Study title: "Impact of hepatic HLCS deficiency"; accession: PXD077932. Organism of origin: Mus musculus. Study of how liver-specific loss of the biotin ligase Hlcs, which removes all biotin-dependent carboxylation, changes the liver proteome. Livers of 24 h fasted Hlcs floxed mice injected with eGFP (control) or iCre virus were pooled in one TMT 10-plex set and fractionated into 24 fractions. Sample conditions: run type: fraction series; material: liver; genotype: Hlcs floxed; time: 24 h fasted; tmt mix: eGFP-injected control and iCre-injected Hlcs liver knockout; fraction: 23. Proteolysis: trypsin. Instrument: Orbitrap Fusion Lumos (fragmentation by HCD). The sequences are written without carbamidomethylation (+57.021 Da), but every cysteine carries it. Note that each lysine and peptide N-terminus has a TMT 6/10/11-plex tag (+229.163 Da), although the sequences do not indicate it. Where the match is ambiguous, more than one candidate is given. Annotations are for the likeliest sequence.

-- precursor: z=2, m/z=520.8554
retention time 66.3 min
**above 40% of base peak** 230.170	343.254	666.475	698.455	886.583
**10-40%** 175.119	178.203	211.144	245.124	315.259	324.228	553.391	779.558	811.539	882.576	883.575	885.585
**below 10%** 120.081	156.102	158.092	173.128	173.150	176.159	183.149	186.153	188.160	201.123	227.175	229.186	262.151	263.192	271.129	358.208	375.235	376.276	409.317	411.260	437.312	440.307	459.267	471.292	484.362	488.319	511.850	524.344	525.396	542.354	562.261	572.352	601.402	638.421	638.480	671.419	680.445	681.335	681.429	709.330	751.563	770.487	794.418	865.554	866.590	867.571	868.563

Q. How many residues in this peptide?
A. It has 7 residues.

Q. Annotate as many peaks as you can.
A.
698.455 → y6
230.170 → intact tag
343.254 → b1
666.475 → b4
553.391 → b3
315.259 → a1
175.119 → y1
324.228 → PLL internal
211.144 → PL internal
779.558 → b5
245.124 → y2-NH3
681.429 → y6-NH3
511.850 → parent-H2O^2+
638.480 → a4
183.149 → PL-CO internal
488.319 → y4
525.396 → a3
158.092 → y1-NH3
680.445 → y6-H2O
437.312 → PLLL internal
601.402 → y5
358.208 → y3-NH3
440.307 → b2
262.151 → y2
375.235 → y3
866.590 → b6
471.292 → y4-NH3
524.344 → PLLLS internal
751.563 → a5
227.175 → LL internal
201.123 → LS internal
173.128 → LS-CO internal

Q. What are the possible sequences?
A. LPLLLSR (very high)